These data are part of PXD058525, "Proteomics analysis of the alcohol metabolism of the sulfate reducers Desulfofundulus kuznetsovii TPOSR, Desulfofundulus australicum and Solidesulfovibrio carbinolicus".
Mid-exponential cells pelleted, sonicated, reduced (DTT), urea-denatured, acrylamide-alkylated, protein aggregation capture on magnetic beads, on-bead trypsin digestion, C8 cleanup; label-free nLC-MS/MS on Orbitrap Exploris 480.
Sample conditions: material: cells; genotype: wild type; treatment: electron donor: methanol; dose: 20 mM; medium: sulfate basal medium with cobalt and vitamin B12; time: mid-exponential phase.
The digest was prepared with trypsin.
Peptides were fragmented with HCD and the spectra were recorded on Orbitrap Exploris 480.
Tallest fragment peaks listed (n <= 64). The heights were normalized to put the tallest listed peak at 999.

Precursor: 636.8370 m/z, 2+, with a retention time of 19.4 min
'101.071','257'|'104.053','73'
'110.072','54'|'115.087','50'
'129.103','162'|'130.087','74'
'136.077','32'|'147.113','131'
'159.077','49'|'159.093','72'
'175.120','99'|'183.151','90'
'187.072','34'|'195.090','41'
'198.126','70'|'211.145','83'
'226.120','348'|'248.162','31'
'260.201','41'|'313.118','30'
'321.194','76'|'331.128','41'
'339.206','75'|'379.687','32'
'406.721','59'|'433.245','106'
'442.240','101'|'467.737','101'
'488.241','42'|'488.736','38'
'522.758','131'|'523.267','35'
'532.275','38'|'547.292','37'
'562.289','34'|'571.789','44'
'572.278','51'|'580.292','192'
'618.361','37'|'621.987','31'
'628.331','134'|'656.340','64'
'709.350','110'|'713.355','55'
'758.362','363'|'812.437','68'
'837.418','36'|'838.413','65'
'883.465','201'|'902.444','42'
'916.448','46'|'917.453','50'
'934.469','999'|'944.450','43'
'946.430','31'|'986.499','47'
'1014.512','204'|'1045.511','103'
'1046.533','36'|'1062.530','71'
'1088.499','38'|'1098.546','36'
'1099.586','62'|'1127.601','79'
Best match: LPQPQFEGQTK, 99%
Formula: C57H89N15O18; Cleavages seen: 9 of 10; From protein: DNA gyrase subunit B (gyrB, A0A4V0YQB4); Residues the ladder does not order: G8-Q9
Annotated peaks:
* 147.113 = y(1)
* 248.162 = y(2)
* 433.245 = y(4)
* 562.289 = y(5)
* 709.350 = y(6)
* 837.418 = y(7)
* 934.469 = y(8)
* 467.737 = y(8)++
* 1062.530 = y(9)
* 580.292 = y(10)++
* 211.145 = b(2)
* 339.206 = b(3)
* 129.103 = y(1)-H2O
* 130.087 = y(1)-NH3
* 916.448 = y(8)-H2O
* 917.453 = y(8)-NH3
* 1045.511 = y(9)-NH3
* 522.758 = y(9)-H2O++
* 571.789 = y(10)-NH3++
* 321.194 = b(3)-H2O
* 547.292 = b(5)-NH3
* 183.151 = a(2)
* 628.331 = p-NH3++
* 159.077 = internal EG-CO
* 187.072 = internal EG
* 198.126 = internal PQ-CO
* 226.120 = internal PQ
* 101.071 = immonium Q